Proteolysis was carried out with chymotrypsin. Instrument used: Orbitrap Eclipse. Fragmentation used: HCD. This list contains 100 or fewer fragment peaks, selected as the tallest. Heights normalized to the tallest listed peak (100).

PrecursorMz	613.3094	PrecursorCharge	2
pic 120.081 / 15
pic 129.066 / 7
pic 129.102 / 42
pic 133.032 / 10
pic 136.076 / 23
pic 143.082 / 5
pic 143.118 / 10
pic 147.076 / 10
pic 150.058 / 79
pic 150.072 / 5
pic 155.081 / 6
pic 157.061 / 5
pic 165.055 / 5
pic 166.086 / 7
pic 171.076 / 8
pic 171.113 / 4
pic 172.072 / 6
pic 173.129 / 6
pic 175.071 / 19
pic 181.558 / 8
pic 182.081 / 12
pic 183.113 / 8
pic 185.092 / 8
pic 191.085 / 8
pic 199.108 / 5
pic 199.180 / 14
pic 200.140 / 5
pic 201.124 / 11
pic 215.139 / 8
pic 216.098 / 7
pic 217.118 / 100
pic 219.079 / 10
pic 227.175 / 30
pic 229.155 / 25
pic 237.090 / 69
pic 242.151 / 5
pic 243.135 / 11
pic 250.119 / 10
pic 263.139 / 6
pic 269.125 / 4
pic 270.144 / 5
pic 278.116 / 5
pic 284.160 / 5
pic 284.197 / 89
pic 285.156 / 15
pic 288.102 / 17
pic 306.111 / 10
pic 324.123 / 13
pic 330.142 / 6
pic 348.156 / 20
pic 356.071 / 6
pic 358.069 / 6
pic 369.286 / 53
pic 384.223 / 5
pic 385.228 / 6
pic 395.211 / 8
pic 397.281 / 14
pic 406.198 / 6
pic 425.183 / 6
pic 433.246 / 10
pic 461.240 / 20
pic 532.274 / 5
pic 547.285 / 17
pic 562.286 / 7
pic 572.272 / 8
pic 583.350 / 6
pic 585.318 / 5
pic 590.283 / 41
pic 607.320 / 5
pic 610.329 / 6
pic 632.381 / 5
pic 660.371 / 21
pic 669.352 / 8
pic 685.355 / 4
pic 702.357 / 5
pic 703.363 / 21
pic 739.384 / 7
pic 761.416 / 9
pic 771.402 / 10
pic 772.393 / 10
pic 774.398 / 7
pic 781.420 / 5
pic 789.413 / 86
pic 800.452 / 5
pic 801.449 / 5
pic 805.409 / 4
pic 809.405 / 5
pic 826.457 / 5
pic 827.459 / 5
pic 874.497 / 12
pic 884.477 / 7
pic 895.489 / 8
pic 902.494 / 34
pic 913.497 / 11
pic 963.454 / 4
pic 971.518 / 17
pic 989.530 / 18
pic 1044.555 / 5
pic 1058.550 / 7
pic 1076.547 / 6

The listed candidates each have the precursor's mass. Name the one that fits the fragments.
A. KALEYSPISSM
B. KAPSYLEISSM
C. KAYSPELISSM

Select B (KAPSYLEISSM). A count of matched b and y ions gives 9 for A, 12 for B and 10 for C.

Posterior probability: 0.99
Peaks accounted for: Imm-Y (136.076); y1 (150.058); b2-NH3 (183.113); b2 (200.140); y2-H2O (219.079); y2 (237.090); y3-H2O (306.111); y3 (324.123); int. PSY-H2O (330.142); int. PSY (348.156); b4 (384.223); b7^2 (395.211); int. YLE (406.198); int. PSYL (461.240); b5 (547.285); int. PSYLE (590.283); a6 (632.381); b6 (660.371); int. PSYLEI (703.363); a7 (761.416); b7-H2O (771.402); b7-NH3 (772.393); b7 (789.413); a8 (874.497); b8-H2O (884.477); b8 (902.494); b9-H2O (971.518); b9 (989.530); b10-H2O (1058.550); b10 (1076.547)